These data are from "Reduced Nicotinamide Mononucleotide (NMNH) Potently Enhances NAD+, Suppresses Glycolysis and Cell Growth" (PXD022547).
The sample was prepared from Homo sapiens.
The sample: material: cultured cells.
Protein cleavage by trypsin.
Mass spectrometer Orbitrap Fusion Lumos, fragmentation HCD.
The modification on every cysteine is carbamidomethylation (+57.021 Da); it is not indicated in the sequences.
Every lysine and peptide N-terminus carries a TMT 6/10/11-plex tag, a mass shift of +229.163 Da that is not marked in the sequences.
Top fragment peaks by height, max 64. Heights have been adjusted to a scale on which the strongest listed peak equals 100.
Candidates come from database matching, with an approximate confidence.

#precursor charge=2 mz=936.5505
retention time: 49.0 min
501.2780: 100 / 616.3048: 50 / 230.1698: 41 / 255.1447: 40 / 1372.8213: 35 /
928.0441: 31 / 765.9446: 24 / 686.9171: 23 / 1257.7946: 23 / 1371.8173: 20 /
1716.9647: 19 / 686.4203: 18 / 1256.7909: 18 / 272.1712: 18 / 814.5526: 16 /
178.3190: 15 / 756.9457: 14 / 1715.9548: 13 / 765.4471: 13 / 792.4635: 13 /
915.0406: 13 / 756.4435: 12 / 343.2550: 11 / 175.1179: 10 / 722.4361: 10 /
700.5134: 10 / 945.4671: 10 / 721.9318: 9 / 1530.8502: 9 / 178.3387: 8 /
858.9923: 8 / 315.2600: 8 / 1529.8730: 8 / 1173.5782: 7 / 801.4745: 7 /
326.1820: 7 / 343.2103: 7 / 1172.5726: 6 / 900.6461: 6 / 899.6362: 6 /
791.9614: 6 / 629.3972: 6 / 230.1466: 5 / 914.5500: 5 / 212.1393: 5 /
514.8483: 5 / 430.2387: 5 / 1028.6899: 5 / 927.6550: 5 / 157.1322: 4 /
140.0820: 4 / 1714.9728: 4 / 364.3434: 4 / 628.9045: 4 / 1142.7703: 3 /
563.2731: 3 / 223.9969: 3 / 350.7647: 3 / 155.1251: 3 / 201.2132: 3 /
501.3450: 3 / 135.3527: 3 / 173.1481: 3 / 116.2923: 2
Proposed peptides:
- LKNITLDDASAPR (confident)
Mods: only the fixed ones
Molecular formula: C76[13C]8H144N20[15N]2O25
Matched intensity: 74%
Protein: Cold shock domain-containing protein E1 (CSDE1, O75534)
Position in protein: 757-769
Residues the ladder does not order: L6-D7
Ions assigned:
y1: 175.12
whole tag: 230.17
y2-NH3: 255.14
y2: 272.17
a1: 315.26
y3-NH3: 326.18
y3: 343.21
b1: 343.26
y4: 430.24
y5: 501.28
y6: 616.30
b7++: 628.90
b8++: 686.42
b8++ M+1: 686.92
b2: 700.51
b9++: 721.93
b9++ M+1: 722.44
b10-H2O++: 756.44
b10-NH3++: 756.95
b10++: 765.45
b10++ M+1: 765.94
b11-H2O++: 791.96
b11-NH3++: 792.46
b3: 814.55
b4: 927.66
precursor-NH3++: 928.04
y9: 945.47
b5: 1028.69
y11: 1172.57
y11 M+1: 1173.58
b7: 1256.79
b7 M+1: 1257.79
b8: 1371.82
b10: 1529.87